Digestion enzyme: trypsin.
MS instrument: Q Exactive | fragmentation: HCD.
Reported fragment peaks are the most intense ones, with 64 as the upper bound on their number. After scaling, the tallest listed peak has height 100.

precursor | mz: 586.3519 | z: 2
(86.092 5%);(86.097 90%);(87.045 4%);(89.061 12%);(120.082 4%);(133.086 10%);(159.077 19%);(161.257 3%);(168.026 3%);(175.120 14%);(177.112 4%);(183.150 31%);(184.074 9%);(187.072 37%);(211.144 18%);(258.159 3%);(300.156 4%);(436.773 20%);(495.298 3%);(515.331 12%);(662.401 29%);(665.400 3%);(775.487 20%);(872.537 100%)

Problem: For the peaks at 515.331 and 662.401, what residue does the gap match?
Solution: The residue matching the gap of 147.070 is phenylalanine (F), residue mass 147.068.

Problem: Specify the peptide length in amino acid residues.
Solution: It contains 10 residues.

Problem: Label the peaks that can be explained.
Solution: 175.120 -> y1, 515.331 -> y4, 662.401 -> y5, 775.487 -> y6, 872.537 -> y7, 436.773 -> y7 2+, 187.072 -> b2, 300.156 -> b3, 159.077 -> a2, 183.150 -> LP-CO internal, 211.144 -> LP internal, 86.097 -> imm L/I, 120.082 -> imm F

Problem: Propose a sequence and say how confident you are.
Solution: DALPLFNLLR [99%]

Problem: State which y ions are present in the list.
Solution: y1, y4, y5, y6 and y7.

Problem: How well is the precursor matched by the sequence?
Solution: With a calculated m/z of 586.3453, the error comes to +11.2 ppm.